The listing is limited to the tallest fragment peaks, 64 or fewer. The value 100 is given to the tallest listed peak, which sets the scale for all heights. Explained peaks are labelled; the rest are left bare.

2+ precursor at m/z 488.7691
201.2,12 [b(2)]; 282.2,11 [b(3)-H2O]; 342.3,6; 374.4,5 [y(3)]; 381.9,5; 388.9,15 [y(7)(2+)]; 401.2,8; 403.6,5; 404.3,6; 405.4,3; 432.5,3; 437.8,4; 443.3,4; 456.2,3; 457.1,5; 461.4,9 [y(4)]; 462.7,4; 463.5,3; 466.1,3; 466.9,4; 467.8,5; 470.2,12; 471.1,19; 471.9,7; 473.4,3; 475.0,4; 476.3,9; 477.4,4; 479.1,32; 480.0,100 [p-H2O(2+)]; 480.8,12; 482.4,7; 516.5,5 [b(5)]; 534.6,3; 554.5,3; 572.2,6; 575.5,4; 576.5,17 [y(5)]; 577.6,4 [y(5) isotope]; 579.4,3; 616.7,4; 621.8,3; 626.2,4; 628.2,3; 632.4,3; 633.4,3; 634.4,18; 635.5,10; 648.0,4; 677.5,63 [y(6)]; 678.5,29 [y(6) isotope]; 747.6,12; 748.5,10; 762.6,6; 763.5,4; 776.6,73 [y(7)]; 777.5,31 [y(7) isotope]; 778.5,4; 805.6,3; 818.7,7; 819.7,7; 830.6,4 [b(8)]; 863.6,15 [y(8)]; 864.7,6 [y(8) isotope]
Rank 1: LSVTDSNLK
Probability correct: 0.99
Alternative assignments: -
Elemental formula: C41H73N11O16
Calculated monoisotopic mass: 975.5237 Da
Mass error: -0.0 ppm
Share of listed intensity explained: 57%
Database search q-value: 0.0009

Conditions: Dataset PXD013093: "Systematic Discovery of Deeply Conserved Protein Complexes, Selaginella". The sample was prepared from Selaginella moellendorffii. Sample details: run type: fraction series; material: green tissue; extract: native protein extract, size exclusion chromatography; fraction: SEC fraction 12. Enzymatic digestion was performed using trypsin. Spectra were acquired on Orbitrap Fusion Lumos. Fragments were measured at unit resolution, so match them within 0.5 m/z.